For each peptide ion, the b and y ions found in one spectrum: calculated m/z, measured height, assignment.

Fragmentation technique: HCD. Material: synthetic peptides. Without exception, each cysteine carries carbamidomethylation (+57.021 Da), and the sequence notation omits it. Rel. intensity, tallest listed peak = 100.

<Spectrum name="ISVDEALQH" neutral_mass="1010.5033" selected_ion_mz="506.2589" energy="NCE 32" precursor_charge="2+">
<mz_array>156.077 201.123 284.135 397.219 406.201 468.257 597.299 615.298 712.326 811.394 898.427</mz_array>
<intensity_array>85 64 41 33 3 29 47 13 91 66 100</intensity_array>
<ion>"y1" "b2" "y2" "y3" "y7^2" "y4" "y5" "b6" "y6" "y7" "y8"</ion>
</Spectrum>

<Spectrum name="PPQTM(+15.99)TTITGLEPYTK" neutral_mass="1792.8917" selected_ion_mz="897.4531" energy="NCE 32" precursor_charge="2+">
<mz_array>147.113 195.113 248.160 323.171 411.224 424.219 508.277 571.254 637.319 672.302 750.403 773.350 807.425 848.927 886.434 908.472 987.482 1021.556 1044.503 1122.604 1157.587 1223.652 1286.630 1370.687 1471.735 1546.746 1599.793</mz_array>
<intensity_array>9 2 38 11 8 7 100 4 7 4 3 5 9 15 10 17 7 6 13 7 7 11 31 3 5 1 1</intensity_array>
<ion>"y1" "b2" "y2" "b3" "y3" "b4" "y4" "b5" "y5" "b6" "y6" "b7" "y7" "y15^2" "b8" "y8" "b9" "y9" "b10" "y10" "b11" "y11" "b12" "y12" "y13" "b14" "y14"</ion>
</Spectrum>

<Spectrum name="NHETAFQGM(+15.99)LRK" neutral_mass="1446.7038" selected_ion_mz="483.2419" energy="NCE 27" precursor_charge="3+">
<mz_array>147.113 252.109 282.170 303.214 310.681 350.656 374.710 381.152 416.298 443.196 448.245 482.199 534.287 553.237 563.333 598.808 620.355 651.306 700.305 748.413 895.482</mz_array>
<intensity_array>7 63 3 7 17 7 13 17 13 7 20 17 27 87 10 70 100 7 43 30 7</intensity_array>
<ion>"y1" "b2" "y4^2" "y2" "y5^2" "b6^2" "y6^2" "b3" "y3" "b8^2" "y7^2" "b4" "y9^2" "b5" "y4" "y10^2" "y5" "b11^2" "b6" "y6" "y7"</ion>
</Spectrum>

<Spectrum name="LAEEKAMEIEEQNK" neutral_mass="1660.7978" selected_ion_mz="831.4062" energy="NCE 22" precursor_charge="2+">
<mz_array>147.113 185.128 261.156 314.171 389.214 443.214 518.257 571.309 642.346 647.299 674.824 739.346 760.384 773.386 774.864 889.426 902.429 1015.513 1020.467 1091.504 1144.555 1219.599 1273.598</mz_array>
<intensity_array>8 7 26 8 29 41 39 34 61 38 79 61 40 50 28 51 42 53 66 100 38 27 16</intensity_array>
<ion>"y1" "b2" "y2" "b3" "y3" "b4" "y4" "b5" "b6" "y5" "y11^2" "y12^2" "y6" "b7" "y13^2" "y7" "b8" "b9" "y8" "y9" "b10" "y10" "b11"</ion>
</Spectrum>

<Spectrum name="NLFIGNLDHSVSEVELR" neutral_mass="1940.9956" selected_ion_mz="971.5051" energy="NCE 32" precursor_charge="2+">
<mz_array>175.119 228.134 288.203 375.203 417.246 488.287 516.314 528.278 545.308 585.791 642.333 645.357 659.351 699.355 727.865 732.389 772.435 784.407 831.457 857.942 914.484 918.489 1024.521 1055.548 1111.553 1170.575 1283.659 1397.702 1454.723 1567.807 1654.807 1714.876</mz_array>
<intensity_array>21 80 35 100 9 4 17 11 5 3 8 4 5 7 28 29 4 35 21 32 4 42 5 67 5 46 16 16 74 29 2 9</intensity_array>
<ion>"y1" "b2" "y2" "b3" "y3" "b4" "y4" "y9^2" "b5" "y10^2" "y11^2" "y5" "b6" "y12^2" "y13^2" "y6" "b7" "y14^2" "y7" "y15^2" "y16^2" "y8" "b9" "y9" "b10" "y10" "y11" "y12" "y13" "y14" "b15" "y15"</ion>
</Spectrum>

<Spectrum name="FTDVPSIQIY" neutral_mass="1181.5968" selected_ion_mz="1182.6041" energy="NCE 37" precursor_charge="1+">
<mz_array>182.081 249.123 295.165 364.150 423.224 463.219 560.271 720.393</mz_array>
<intensity_array>25 25 5 100 2 10 2 2</intensity_array>
<ion>"y1" "b2" "y2" "b3" "y3" "b4" "b5" "y6"</ion>
</Spectrum>

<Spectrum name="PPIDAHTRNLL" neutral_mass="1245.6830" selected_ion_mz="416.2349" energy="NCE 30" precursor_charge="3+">
<mz_array>132.102 195.113 308.692 316.164 366.687 377.222 412.741 423.224 470.254 494.261 515.330 526.796 558.301 575.322 616.378 631.320 753.437 824.474 939.501 1052.585</mz_array>
<intensity_array>3 2 2 14 3 25 24 27 41 18 35 36 2 100 77 6 28 20 50 8</intensity_array>
<ion>"y1" "b2" "y5^2" "b6^2" "b7^2" "y6^2" "y7^2" "b4" "y8^2" "b5" "y4" "y9^2" "b10^2" "y10^2" "y5" "b6" "y6" "y7" "y8" "y9"</ion>
</Spectrum>

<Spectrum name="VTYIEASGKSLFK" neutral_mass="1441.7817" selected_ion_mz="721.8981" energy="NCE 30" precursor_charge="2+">
<mz_array>147.113 201.123 294.181 364.187 407.265 477.271 483.766 494.297 540.308 606.313 621.840 672.364 677.350 679.414 766.446 837.483 949.499 966.525 1079.609 1149.615 1242.673 1296.683</mz_array>
<intensity_array>24 64 11 67 4 7 9 13 18 4 75 3 5 19 36 56 8 100 48 4 55 4</intensity_array>
<ion>"y1" "b2" "y2" "b3" "y3" "b4" "y9^2" "y4" "y10^2" "b5" "y11^2" "y12^2" "b6" "y6" "y7" "y8" "b9" "y9" "y10" "b11" "y11" "b12"</ion>
</Spectrum>